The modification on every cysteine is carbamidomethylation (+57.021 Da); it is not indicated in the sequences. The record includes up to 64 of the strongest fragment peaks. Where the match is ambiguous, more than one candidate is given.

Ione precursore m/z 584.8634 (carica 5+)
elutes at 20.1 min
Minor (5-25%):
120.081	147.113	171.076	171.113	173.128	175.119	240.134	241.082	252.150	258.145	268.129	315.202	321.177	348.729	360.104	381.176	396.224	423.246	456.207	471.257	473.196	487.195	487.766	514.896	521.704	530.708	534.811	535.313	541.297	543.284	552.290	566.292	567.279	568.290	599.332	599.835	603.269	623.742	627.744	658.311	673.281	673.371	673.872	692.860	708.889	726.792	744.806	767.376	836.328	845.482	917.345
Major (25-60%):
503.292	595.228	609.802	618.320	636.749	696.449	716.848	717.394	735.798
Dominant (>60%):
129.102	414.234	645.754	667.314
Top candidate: ESDRCTSHSETPTVDDEEKVDERAK
P(correct): 99%
Mods: only the fixed ones; Molecular formula: C115H186N36O51S; Monoisotopic mass: 2919.2788 Da; Explained intensity: 54%; Backbone bonds with an ion: 16 of 24; Organism: Homo sapiens; Neutral mass: 2919.281 Da
Peak labels:
129.102,y1-H2O
147.113,y1
240.134,int. EK-H2O
252.150,y4++
258.145,int. EK
360.104,int. DDE
423.246,y7++
487.195,b8++
487.766,y8++
503.292,y4
521.704,b9-H2O++
530.708,b9++
543.284,y9-H2O++
552.290,y9++
595.228,b10++
609.802,y10++
618.320,y5
636.749,b11-H2O++
645.754,b11++
658.311,y11-H2O++
667.314,y11++
716.848,y12++
717.394,y6
735.798,b13-H2O++
744.806,b13++
767.376,y13++
836.328,b7
845.482,y7

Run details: Biological source: Homo sapiens. Recorded for this sample: clinical group: histologically normal; time: fetal; material: heart; extract: basic reversed-phase peptide fractionation; method: basic reversed-phase fractionation, LTQ Orbitrap Elite; fraction: 20. Protein cleavage by trypsin. Fragmentation was carried out by HCD.